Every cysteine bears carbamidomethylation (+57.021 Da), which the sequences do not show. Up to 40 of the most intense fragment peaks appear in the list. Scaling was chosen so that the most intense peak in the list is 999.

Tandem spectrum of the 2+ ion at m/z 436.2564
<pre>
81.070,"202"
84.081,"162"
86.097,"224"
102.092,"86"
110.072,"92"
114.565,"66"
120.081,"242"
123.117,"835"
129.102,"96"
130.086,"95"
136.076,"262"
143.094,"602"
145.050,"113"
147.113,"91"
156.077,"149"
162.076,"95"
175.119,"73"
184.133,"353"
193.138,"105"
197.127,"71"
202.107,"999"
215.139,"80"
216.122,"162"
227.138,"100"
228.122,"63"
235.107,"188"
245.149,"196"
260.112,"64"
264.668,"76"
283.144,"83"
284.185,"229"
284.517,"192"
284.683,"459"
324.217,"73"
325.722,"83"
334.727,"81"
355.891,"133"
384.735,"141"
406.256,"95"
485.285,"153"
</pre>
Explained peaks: immonium K-17 (84.081) | immonium L/I (86.097) | immonium H (110.072) | immonium F (120.081) | y(1)-18 (129.102) | y(1)-17 (130.086) | y(1) (147.113) | a(2) (235.107)
Ranking:
- DFVHLLK [uncertain, 60%]
Measured neutral mass: 870.498 Da

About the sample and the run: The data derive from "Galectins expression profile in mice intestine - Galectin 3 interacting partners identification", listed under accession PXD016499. The material is from Mus musculus. The digesting enzyme was trypsin. Peptides were fragmented with HCD.